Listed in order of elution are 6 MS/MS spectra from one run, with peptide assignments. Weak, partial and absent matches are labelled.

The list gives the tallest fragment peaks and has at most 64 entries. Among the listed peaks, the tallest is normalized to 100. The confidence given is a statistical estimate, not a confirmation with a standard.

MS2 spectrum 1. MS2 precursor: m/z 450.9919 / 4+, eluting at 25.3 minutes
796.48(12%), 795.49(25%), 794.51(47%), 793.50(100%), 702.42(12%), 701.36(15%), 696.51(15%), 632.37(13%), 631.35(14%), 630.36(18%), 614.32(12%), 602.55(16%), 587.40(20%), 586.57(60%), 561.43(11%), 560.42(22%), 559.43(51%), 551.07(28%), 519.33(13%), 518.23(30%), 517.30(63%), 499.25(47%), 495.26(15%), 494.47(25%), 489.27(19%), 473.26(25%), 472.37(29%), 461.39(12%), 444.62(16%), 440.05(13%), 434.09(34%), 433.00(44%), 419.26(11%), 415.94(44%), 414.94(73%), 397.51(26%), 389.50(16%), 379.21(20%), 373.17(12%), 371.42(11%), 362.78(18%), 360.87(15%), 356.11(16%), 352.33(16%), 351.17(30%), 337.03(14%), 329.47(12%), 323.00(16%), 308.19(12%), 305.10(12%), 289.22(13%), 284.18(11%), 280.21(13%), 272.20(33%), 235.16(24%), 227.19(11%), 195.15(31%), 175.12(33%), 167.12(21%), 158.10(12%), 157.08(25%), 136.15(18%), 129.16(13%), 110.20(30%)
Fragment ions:
175.12: y1 +R
559.43: y5
696.51: y6 +H
793.50: y7 +P
494.47: y9^2 +GH
551.07: y10^2 +I
586.57: y11^2 +A
272.20: b2 +RN[Deamidated]
517.30: b5 +GST
630.36: b6 +I
701.36: b7 +A
351.17: b7^2
414.94: b12^3
499.25: b5-18
129.16: a1
489.27: a5
110.20: immonium H
560.42: y5+i
794.51: y7+i
Interpretation: RN[Deamidated]GSTIAIGHPHPSTVR 95%
PTMs: deamidation on N2; Precursor mass error: -0.3 ppm; Bond coverage: 9 of 16; Residues whose order the peaks leave open: R1-N2, G3-T5, G9-H10, P13-V16

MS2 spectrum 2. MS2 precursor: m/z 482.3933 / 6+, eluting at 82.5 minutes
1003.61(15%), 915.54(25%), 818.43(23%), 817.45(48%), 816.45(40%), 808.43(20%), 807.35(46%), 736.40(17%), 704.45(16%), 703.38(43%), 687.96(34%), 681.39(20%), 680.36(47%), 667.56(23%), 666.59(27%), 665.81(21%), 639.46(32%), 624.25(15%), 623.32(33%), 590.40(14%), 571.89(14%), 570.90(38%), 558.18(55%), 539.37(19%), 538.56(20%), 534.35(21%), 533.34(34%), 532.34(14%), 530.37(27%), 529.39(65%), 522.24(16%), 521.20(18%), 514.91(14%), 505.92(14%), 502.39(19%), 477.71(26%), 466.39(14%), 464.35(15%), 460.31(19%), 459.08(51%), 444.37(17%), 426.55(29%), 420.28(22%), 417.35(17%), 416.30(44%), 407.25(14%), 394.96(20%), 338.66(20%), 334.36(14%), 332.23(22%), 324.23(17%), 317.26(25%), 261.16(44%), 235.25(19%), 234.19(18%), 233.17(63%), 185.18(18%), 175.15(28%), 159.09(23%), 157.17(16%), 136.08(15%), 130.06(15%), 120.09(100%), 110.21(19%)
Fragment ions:
175.15: y1 +R
420.28: y3 +NM
533.34: y4 +I
680.36: y5 +F
817.45: y6 +H
1003.61: y7 +W
502.39: y7^2
570.90: y8^2 +H
639.46: y9^2 +H
687.96: y10^2 +P
521.20: y12^3 +DA
261.16: b2 +LF
332.23: b3 +A
157.17: y1-18
233.17: a2
110.21: immonium H
120.09: immonium F
159.09: immonium W
681.39: y5+i
818.43: y6+i
Interpretation: LFAITDHGPDMEDAPHHWHFINMR isolated at M+2 99%
PTMs: none; Bond coverage: 12 of 23; Residues whose order the peaks leave open: L1-F2, I4-E12, D13-A14, N22-M23

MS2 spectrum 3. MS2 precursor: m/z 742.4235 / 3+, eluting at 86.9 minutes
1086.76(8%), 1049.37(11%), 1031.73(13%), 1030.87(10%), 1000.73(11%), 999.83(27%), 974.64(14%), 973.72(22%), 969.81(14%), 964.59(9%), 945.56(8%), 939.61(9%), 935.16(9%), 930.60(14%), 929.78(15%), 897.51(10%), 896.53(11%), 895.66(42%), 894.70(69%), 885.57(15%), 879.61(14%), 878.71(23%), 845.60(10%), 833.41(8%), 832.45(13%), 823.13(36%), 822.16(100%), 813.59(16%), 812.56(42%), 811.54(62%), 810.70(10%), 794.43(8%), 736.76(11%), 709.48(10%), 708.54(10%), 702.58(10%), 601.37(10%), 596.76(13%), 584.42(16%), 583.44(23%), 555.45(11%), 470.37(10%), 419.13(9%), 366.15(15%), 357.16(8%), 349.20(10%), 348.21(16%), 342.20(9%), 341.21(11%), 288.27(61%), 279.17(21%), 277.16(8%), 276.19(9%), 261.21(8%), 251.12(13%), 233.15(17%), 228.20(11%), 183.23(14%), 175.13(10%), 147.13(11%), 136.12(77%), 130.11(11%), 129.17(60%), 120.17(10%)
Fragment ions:
175.13: y1 +R
288.27: y2 +L
601.37: y5 +VVD
811.54: y7 +PI
939.61: y8 +K
1086.76: y9 +F
822.16: y14^2
878.71: y15^2 +L
935.16: y16^2 +L
999.83: y17^2 +E
1049.37: y18^2 +V
228.20: b2 +KV
357.16: b3 +E
470.37: b4 +L
583.44: b5 +L
969.81: b17^2
794.43: y7-17
736.76: precursor-18^3
120.17: immonium F
812.56: y7+i
Interpretation: KVELLPENSEFKPIVVDLR 99%
PTMs: none; Precursor mass error: +0.9 ppm; Bond coverage: 11 of 18; Residues whose order the peaks leave open: P6-E10, P13-I14, V15-D17

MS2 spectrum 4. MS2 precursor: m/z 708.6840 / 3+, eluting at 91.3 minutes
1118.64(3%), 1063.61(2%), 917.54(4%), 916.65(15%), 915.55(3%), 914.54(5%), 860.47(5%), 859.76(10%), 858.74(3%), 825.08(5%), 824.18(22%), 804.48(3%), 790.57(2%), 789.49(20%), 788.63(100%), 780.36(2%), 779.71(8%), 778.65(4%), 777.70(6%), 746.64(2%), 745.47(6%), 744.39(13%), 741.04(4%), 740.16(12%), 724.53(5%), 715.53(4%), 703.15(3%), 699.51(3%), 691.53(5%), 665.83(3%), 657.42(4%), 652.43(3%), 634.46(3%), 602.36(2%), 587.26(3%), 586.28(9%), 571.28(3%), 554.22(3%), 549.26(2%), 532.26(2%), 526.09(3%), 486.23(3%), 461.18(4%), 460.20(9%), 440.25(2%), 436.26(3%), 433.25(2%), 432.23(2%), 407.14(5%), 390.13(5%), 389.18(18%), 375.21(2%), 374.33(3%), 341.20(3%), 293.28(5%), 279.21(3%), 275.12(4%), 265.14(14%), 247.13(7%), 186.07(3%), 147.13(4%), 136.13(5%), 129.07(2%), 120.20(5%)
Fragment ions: none
Interpretation: none found

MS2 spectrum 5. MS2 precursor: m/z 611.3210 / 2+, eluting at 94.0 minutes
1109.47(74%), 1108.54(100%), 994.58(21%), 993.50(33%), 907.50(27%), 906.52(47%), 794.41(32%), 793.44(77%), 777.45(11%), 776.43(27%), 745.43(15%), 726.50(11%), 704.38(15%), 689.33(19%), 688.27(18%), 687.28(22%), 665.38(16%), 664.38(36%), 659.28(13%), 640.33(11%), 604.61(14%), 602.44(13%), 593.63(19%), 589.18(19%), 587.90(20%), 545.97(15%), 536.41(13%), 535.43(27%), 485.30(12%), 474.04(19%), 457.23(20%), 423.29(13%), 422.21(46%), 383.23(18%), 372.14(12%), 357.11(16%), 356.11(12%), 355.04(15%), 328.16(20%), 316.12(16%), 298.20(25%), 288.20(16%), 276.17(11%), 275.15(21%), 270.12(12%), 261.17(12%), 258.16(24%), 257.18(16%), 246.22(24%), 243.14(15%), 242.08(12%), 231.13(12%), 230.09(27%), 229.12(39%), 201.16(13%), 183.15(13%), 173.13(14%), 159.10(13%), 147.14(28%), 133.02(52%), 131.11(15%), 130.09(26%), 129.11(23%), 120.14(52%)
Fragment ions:
147.14: y1 +K
275.15: y2 +Q
422.21: y3 +F
535.43: y4 +L
664.38: y5 +E
793.44: y6 +E
906.52: y7 +L
993.50: y8 +S
1108.54: y9 +N[Deamidated]
229.12: b2 +LN[Deamidated]
316.12: b3 +S
687.28: b6 +LEE
129.11: y1-18
130.09: y1-17
257.18: y2-18
258.16: y2-17
776.43: y6-17
298.20: b3-18
201.16: a2
288.20: a3
659.28: a6
602.44: precursor-18^2
120.14: immonium F
423.29: y3+i
665.38: y5+i
777.45: y6-17+i
794.41: y6+i
907.50: y7+i
994.58: y8+i
1109.47: y9+i
Interpretation: LN[Deamidated]SLEELFQK 99%
PTMs: deamidation on N2; Precursor mass error: -1.2 ppm; Bond coverage: 9 of 9; Residues whose order the peaks leave open: none

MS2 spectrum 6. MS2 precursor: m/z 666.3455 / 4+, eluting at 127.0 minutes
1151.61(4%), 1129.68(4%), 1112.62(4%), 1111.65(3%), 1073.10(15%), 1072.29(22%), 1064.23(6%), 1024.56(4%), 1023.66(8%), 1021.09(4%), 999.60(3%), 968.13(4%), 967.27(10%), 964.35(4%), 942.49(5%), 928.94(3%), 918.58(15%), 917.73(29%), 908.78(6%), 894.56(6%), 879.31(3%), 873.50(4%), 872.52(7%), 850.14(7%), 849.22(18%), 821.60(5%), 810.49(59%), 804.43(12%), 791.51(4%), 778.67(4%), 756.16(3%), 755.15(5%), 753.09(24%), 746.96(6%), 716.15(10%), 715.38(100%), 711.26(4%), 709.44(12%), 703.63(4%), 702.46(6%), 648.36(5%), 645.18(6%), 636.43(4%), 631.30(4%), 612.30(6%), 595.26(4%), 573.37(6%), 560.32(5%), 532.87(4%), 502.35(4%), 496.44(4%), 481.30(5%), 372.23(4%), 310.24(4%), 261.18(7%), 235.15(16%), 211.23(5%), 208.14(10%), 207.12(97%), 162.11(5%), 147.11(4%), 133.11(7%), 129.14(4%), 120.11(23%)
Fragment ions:
147.11: y1 +K
261.18: y2 +N
573.37: y5 +ALQ
894.56: y8 +GIE[Cation:Na]
1151.61: y11 +SGI
755.15: y14^2 +PFI
849.22: y16^2 +GM
917.73: y17^2 +H
967.27: y18^2 +V
715.38: y20^3 +PL
753.09: y21^3 +I
810.49: y23^3 +GD
235.15: b2 +SF
129.14: y1-18
372.23: y3-17
207.12: a2
709.44: y20-18^3 or y20-17^3
1072.29: y20^2 or b21-18^2
120.11: immonium F
Interpretation: SFGDIPLVHGMPFISGIGIEALQNK with a sodium ion in place of a proton (+21.982 Da); the site is not settled 90%

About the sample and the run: Protein digestion was performed with trypsin. Which instrument and fragmentation? Orbitrap Fusion and HCD. Low-resolution MS/MS; allow 0.5 m/z on fragment masses.